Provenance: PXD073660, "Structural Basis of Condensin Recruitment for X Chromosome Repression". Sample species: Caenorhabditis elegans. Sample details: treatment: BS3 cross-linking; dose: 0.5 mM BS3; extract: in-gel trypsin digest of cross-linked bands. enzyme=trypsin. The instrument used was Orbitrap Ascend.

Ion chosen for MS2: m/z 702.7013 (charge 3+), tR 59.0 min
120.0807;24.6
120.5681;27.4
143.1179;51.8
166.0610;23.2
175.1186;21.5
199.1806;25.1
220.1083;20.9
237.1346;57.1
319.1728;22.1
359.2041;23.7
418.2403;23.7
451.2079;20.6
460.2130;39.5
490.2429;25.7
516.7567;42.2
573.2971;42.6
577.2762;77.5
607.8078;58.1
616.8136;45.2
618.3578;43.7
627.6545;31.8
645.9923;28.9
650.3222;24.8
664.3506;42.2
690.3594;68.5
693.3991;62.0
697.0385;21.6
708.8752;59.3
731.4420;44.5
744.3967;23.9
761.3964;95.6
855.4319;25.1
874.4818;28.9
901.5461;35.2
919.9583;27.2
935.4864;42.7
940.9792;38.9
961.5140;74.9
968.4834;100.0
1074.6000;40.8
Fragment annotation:
* 175.1186 = y1
* 359.2041 = y3
* 490.2429 = y4
* 577.2762 = y5
* 690.3594 = y6
* 761.3964 = y7
* 874.4818 = y8
* 961.5140 = y9
* 1074.6000 = y10
* 935.4864 = y17^2
* 237.1346 = b2
* 460.2130 = b8^2
* 516.7567 = b9^2
* 573.2971 = b10^2
* 616.8136 = b11^2
* 708.8752 = b13^2
* 451.2079 = b8-H2O^2
* 607.8078 = b11-H2O^2
* 664.3506 = b12-H2O^2
Interpretation: VHINGC[Carbamidomethyl]HTLLSLALSMPSR
Match confidence: 99%
Calculated mass: 2105.0874 Da
Mass error: -2.5 ppm
Measured neutral mass: 2105.082 Da